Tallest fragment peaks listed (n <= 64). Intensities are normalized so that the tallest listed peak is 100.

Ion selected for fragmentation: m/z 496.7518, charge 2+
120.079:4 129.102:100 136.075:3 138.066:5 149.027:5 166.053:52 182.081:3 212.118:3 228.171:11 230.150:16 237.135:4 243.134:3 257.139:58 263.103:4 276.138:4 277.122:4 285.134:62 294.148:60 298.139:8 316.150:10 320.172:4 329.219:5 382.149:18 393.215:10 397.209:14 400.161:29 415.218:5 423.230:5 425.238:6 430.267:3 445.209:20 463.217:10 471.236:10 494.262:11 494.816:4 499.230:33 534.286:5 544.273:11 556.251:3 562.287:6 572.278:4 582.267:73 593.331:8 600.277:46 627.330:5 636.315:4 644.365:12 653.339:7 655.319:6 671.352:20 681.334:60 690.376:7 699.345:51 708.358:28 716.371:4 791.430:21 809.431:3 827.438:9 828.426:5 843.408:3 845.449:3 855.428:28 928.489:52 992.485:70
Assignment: HFDVTVKM(ox) [99%]
Precursor mass error: +9.4 ppm
Matched intensity: 74%
Bond coverage: 7 of 7
Observed mass: 991.489 Da
Annotation:
- 582.267: b5-H2O
- 992.485: p
- 285.134: b2
- 294.148: y2
- 681.334: b6-H2O
- 257.139: a2
- 166.053: y1
- 699.345: b6
- 600.277: b5
- 499.230: b4
- 400.161: b3
- 708.358: y6
- 855.428: y7
- 791.430: y7-CH4SO
- 671.352: a6
- 382.149: b3-H2O
- 230.150: y2-CH4SO
- 644.365: y6-CH4SO
- 228.171: int. VK
- 494.262: y4
- 316.150: int. DVT
- 393.215: y3
- 471.236: a4
- 463.217: int. FDVT
- 827.438: b7
- 298.139: int. DVT-H2O
- 593.331: y5
- 329.219: y3-CH4SO
- 415.218: int. DVTV
- 277.122: y2-NH3
- 120.079: immonium F
- 263.103: int. FD
- 572.278: a5
- 276.138: y2-H2O
- 809.431: b7-H2O
- 430.267: y4-CH4SO

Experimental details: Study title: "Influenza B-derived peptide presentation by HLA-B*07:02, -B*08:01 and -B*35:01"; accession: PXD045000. Source species: Homo sapiens. Experimental condition: strain: C1R.B*35:01; material: B-lymphoblastoid cells; genotype: transfected with HLA-B*35:01; treatment: uninfected; extract: HLA class I peptides immunopurified with W6/32 antibody; fraction: pool 8. Proteolytic digestion was not part of the sample preparation. MS/MS acquired on Q Exactive.